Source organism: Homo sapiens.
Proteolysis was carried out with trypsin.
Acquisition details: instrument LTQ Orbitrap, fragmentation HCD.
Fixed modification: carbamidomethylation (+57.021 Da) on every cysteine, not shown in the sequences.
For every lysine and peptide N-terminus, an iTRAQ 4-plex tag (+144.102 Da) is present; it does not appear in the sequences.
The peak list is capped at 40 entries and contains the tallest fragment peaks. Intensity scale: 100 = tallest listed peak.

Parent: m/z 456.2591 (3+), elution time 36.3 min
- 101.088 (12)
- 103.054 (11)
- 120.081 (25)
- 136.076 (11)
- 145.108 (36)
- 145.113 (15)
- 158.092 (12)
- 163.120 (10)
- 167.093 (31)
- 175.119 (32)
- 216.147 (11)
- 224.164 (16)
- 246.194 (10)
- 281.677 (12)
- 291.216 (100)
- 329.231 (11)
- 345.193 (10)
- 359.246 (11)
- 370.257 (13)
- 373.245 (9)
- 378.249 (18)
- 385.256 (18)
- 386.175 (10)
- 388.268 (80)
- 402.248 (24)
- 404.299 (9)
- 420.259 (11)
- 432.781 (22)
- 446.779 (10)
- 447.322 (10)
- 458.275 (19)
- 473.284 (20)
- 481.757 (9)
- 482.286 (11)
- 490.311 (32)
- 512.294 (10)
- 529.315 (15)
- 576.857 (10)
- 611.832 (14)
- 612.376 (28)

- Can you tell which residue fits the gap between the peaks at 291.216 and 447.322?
  The spacing comes out at 156.106. That corresponds to arginine (R), residue mass 156.101.

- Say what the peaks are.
  291.216 y1 | 447.322 y2 | 224.164 y2(2+) | 281.677 y3(2+) | 216.147 b1 | 345.193 b2 | 458.275 b3 | 529.315 b4 | 120.081 imm. F

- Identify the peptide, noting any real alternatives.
  AEIAFEDRK
Estimated confidence: very strong, 99%

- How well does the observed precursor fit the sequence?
  Theory gives m/z 456.2571; the error is then +4.3 ppm.

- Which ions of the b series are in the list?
  b1, b2, b3 and b4.

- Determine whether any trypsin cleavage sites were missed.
  1 missed: after R8.

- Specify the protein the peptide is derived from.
  Filamin-C (FLNC, Q14315), residues 2357 to 2365.